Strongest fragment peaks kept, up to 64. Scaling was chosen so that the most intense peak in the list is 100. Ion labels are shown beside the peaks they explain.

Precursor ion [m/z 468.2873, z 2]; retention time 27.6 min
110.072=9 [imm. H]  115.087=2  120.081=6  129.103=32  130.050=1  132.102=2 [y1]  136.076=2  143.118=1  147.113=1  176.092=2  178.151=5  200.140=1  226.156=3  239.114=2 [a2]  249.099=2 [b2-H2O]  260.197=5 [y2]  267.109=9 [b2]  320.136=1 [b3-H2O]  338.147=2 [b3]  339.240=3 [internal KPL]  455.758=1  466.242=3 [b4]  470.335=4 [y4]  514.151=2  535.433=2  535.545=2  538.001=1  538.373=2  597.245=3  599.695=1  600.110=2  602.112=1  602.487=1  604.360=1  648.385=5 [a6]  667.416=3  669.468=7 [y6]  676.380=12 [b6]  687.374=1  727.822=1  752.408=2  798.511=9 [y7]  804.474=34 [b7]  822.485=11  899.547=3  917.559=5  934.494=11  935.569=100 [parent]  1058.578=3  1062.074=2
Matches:
#1 HEAKPLKL, 0.99
Formula: C43H74N12O11; Monoisotopic mass: 934.5600 Da; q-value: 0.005; Protein: Golgi reassembly-stacking protein 2 (GORASP2, Q9H8Y8); Position in protein: 156-163; Protein's organism: Homo sapiens; Neutral mass: 934.560 Da; Order taken from the database: P5-L6

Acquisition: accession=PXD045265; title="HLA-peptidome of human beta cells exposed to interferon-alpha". The biological material was derived from Homo sapiens. Enzyme: none (no digestion step). The mass spectrometer used for acquisition was Q Exactive HF.